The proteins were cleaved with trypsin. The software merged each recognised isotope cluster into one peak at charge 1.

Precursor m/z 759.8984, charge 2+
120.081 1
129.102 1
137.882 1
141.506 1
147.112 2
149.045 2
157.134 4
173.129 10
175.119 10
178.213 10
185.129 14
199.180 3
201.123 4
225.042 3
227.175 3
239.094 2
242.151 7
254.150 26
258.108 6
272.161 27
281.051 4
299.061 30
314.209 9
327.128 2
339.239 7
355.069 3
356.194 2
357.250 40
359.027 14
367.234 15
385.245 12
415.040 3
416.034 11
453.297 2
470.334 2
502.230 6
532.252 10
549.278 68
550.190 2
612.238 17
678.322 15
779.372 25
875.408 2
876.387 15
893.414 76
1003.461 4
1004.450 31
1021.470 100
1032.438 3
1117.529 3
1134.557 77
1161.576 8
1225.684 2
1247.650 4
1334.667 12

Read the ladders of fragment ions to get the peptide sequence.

With a charge of 2+, the precursor at m/z 759.8984 amounts to 1517.782 Da as a neutral molecule.

y ions in order from the C-terminus, measured from water plus a proton (19.018):
y1 175.119: +156.101 = R
y? 549.278: +374.159 = a gap that this step does not resolve
y? 678.322: +129.044 = E
y? 779.372: +101.050 = T
y? 893.414: +114.042 = N
y? 1021.470: +128.056 = Q
y? 1134.557: +113.087 = L/I
y? 1247.650: +113.093 = L/I
y? 1334.667: +87.017 = S
The gap from the last y ion to the whole peptide (MH+) is 184.12, which corresponds to a gap (could be A + L/I, in either order)

b ladder, starting at 1.007 for a proton, read from the N-terminus:
b2 185.129: +184.122 = a gap (could be A + L/I, in either order)
b3 272.161: +87.032 = S
b4 385.245: +113.084 = L/I

Together the steps give [184.122 Da]SLLQNTE[374.159 Da]R, with each open stretch written as its mass. L stands for leucine or isoleucine, which have the same mass.

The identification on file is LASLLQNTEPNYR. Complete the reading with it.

- LA: calculated 184.121, observed 184.122
- PNY: calculated 374.159, observed 374.159
Peptide mass: 1517.784 Da (calculated).

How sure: 0.99
Interpreted peaks: a2 (157.134), internal SL-CO (173.129), y1 (175.119), b2 (185.129), internal LL-CO (199.180), internal SL (201.123), internal LL (227.175), internal LQ (242.151), b3-H2O (254.150), b3 (272.161), internal SLL (314.209), internal LQN (356.194), a4 (357.250), b4-H2O (367.234), b4 (385.245), y8-H2O²⁺ (502.230), y4-NH3 (532.252), y4 (549.278), y5 (678.322), y6 (779.372), y7-H2O (875.408), y7-NH3 (876.387), y7 (893.414), y8-H2O (1003.461), y8-NH3 (1004.450), y8 (1021.470), y9-NH3 (1117.529), y9 (1134.557), y10 (1247.650), y11 (1334.667)